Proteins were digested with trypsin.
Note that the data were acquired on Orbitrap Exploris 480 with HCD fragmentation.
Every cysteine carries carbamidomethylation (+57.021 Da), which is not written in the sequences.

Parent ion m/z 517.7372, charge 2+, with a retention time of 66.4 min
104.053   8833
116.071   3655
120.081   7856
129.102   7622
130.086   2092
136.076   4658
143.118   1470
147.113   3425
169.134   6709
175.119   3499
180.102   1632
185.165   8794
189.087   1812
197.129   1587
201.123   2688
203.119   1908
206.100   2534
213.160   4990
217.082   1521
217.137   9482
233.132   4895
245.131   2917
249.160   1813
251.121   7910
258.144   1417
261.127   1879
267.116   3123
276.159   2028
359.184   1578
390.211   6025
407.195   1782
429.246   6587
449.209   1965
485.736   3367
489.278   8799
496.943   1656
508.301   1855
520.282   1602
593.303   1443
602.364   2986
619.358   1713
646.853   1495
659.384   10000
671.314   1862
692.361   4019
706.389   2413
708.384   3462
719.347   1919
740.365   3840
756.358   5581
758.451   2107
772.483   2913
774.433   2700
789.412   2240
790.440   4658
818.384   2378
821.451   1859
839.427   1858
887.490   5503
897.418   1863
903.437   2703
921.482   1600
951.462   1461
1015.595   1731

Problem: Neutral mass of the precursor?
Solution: Using (m/z − 1.00728) × 2, the mass is 1033.460 Da.

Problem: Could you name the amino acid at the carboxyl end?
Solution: It is lysine (K).

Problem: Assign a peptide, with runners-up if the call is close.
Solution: M(+15.99)FGYLMEK (prob. 0.95)

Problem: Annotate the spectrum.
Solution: 104.053 imm. M, 120.081 imm. F, 129.102 y1-H2O+, 130.086 y1-NH3+, 136.076 imm. Y, 147.113 y1+, 258.144 y2-H2O+, 267.116 a2+, 276.159 y2+, 407.195 y3+, 485.736 precursor-CH4SO++, 520.282 y4+, 740.365 y6+
Likely interfering peptide: M(+15.99)INYKDLGLVNTR, charge 3, m/z 518.28; its peaks: 175.119 y1+, 261.127 b2+, 390.211 y3+, 489.278 y4+, 602.364 y5+, 659.384 y6+, 887.490 y8+, 951.462 b8+, 1015.595 y9+